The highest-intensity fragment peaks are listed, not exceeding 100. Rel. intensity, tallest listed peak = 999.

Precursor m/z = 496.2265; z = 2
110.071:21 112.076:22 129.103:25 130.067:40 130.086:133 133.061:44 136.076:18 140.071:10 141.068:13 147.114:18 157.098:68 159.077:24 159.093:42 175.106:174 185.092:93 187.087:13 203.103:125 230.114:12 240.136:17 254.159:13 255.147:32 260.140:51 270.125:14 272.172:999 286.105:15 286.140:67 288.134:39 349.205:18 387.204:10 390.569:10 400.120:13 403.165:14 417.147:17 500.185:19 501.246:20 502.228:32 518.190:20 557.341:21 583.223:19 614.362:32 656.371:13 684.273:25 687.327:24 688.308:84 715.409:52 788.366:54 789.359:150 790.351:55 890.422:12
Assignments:
272.17 → y2
387.20 → y3
502.23 → y4
688.31 → y5
789.36 → y6
203.10 → b2
255.15 → y2-17
185.09 → b2-18
286.14 → b3-18
175.11 → a2
260.14 → internal-TW-28
270.13 → internal-TW-18
288.13 → internal-TW
403.17 → internal-TWN(+0.98)
518.19 → internal-TWN(+0.98)D
159.09 → imm(W)
Rank 1: TTTWN(+0.98)DPR
ID confidence: 0.98
Precursor mass error: -2.2 ppm
Explained intensity: 68%
Bonds covered: 5 of 7
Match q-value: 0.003
Protein match: BAG family molecular chaperone regulator 3 (BAG3, O95817)
Residues: 46-53
Organism: Homo sapiens
Observed mass: 990.438 Da
Residues the ladder does not order: P7-R8

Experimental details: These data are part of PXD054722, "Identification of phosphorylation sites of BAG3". organism=Homo sapiens. Experimental condition: strain: HEK293; material: cells; genotype: BAG3-FLAG + CaMKIIδ(D-S)-Myc overexpression; extract: anti-FLAG immunoprecipitate, BAG3 gel band, trypsin digest. Digestion protease: trypsin. Acquisition details: instrument Q Exactive, fragmentation HCD.